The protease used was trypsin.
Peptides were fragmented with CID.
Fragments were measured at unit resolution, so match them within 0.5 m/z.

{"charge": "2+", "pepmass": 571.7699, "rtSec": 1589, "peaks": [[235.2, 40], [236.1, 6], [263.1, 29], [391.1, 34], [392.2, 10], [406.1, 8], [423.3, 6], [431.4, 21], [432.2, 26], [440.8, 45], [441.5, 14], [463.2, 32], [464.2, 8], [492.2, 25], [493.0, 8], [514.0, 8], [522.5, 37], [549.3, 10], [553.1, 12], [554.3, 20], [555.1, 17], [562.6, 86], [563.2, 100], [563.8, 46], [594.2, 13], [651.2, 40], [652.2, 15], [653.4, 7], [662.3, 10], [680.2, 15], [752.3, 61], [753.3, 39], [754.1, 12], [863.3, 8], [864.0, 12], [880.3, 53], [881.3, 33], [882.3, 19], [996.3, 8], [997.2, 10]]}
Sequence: VYQTGMGC[+57.0215]VK (0.99)
Error: -0.7 ppm
Explained intensity: 63%
Backbone bonds with an ion: 8 of 9
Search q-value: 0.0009
Measured neutral mass: 1141.525 Da
Order not shown by the fragments: C8-V9
Labelled peaks:
mz,ion
235.2,a2+
263.1,b2+
391.1,b3+
392.2,b3+ 13C
406.1,y3+
440.8,y8++
463.2,y4+
492.2,b4+
493.0,b4+ 13C
522.5,y9++
549.3,b5+
563.2,precursor-H2O++
594.2,y5+
651.2,y6+
652.2,y6+ 13C
662.3,b6-H2O+
680.2,b6+
752.3,y7+
863.3,y8-NH3+
880.3,y8+
881.3,y8+ 13C
996.3,b9+